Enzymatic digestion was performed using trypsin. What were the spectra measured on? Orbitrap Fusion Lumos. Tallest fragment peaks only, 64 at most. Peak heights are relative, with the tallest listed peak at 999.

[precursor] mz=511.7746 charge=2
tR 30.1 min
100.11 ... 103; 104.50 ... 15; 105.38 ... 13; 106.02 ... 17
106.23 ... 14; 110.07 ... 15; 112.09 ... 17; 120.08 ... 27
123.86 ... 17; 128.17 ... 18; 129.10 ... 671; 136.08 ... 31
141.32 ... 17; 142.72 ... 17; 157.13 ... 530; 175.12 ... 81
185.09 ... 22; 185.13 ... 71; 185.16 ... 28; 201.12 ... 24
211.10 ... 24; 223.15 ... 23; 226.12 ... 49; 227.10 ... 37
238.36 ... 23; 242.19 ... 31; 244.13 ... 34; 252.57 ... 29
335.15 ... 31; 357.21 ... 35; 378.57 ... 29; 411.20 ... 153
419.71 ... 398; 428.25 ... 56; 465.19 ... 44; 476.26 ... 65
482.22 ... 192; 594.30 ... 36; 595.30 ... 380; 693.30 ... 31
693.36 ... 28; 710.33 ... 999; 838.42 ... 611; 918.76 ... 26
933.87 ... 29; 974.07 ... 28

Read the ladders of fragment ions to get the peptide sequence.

The 2+ precursor at m/z 511.7746 corresponds to a neutral mass of 1021.535 Da.

The y ladder begins at 19.018 (water plus a proton) and is read from the C-terminus:
y1 175.12: +156.10 = R
y2 335.15: +160.03 = C(+57.02)
y3 482.22: +147.07 = F
y4 595.30: +113.08 = L/I
y5 710.33: +115.03 = D
y6 838.42: +128.09 = K
From the final y ion to the whole peptide (MH+): 184.12 = maybe A + L/I; order not shown

In the b series, reading runs from the N-terminus and begins at a proton (1.007):
b2 185.13: +184.12 = maybe A + L/I; order not shown
b4 428.25: +243.12 = maybe D + K, or G + W, or R + S; order not shown

These singly charged ions give only part of the sequence: [gap 184.12]KDLFC(+57.02)R. L is written for L/I.

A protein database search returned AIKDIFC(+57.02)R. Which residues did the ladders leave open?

AI weighs 184.121, for the gap of 184.12.
The whole peptide comes to 1021.538 Da, against 1021.535 measured.

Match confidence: high, 99%
What each peak is:
y1 +R 175.12
y2 +C(+57.02) 335.15
y3 +F 482.22
y4 +I 595.30
y5 +D 710.33
y6 +K 838.42
y6²⁺ 419.71
y7²⁺ +I 476.26
b2 +AI 185.13
b4 +KD 428.25
y3-NH3 465.19
y5-NH3 693.30
y6-NH3²⁺ 411.20
a2 157.13
int IK 242.19
int KD 244.13
int IKD 357.21
immonium R-NH3 112.09
immonium F 120.08